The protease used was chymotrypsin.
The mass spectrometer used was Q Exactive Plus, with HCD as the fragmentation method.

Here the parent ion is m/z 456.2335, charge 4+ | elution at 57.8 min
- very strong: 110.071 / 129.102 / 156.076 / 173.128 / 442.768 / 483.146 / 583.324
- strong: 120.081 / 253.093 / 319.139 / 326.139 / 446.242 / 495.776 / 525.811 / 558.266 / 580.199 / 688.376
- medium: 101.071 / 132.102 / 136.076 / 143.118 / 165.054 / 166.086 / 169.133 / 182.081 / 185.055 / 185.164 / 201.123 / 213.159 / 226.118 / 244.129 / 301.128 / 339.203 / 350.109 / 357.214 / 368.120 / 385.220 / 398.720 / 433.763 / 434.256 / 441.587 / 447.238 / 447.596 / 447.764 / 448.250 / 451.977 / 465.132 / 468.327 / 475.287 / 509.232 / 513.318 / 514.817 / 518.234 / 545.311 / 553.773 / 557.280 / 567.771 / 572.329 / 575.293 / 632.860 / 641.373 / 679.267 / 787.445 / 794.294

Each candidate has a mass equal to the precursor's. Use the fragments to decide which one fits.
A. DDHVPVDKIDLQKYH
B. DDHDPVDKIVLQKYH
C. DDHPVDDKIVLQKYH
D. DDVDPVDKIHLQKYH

Best fit: B
A count of matched b and y ions gives 7 for A, 15 for B, 13 for C and 6 for D.

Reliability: 0.99
Peak assignments: b4 at 483.15 | y1 at 156.08 | H immonium at 110.07 | b5 at 580.20 | y2 at 319.14 | y5 at 688.38 | y4-NH3 at 558.27 | Y immonium at 136.08 | y9(2+) at 572.33 | b3 at 368.12 | y4 at 575.29 | y6 at 787.45 | y3 at 447.24 | Q immonium at 101.07 | b4-H2O at 465.13 | b9(2+) at 518.23 | b3-H2O at 350.11 | internal DKI at 357.21 | b7 at 794.29 | b10(2+) at 567.77 | b9-H2O(2+) at 509.23 | b6 at 679.27 | y4-H2O at 557.28 | p-NH3(4+) at 451.98 | y8(2+) at 514.82 | y2-H2O at 301.13 | y13(4+) at 398.72